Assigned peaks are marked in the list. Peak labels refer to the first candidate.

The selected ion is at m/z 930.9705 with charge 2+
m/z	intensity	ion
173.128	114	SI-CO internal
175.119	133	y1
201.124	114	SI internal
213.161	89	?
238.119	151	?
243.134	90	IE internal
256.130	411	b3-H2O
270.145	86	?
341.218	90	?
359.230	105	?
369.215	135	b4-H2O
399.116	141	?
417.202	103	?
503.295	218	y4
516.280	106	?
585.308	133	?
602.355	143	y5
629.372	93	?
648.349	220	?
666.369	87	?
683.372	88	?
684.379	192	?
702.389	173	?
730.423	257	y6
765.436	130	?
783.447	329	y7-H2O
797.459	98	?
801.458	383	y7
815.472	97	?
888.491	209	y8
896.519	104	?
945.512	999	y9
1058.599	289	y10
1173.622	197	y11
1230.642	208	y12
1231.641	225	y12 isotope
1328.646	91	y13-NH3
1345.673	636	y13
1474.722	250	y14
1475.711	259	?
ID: VSSIEN(+0.98)GDIGSAQVNTLR (prob. 98%)
Chemical formula: C76H129N23O31
Theoretical neutral mass: 1859.9225 Da
Precursor error: +2.1 ppm
Backbone bonds with an ion: 12 of 17
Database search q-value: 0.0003
Source protein: Putative antitoxin HigA2 (higA2, O53467)
Residues: 60-77
Protein's organism: Mycobacterium tuberculosis
Neutral mass: 1859.926 Da

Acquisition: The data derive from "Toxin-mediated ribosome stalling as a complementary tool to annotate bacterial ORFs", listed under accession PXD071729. Sample organism: Mycobacterium tuberculosis H37Rv. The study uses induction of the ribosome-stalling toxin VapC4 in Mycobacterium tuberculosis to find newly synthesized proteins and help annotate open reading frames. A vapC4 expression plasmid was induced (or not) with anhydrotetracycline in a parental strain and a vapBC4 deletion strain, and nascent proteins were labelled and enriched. Cleavage enzyme: trypsin. Analysis was carried out on Orbitrap Eclipse.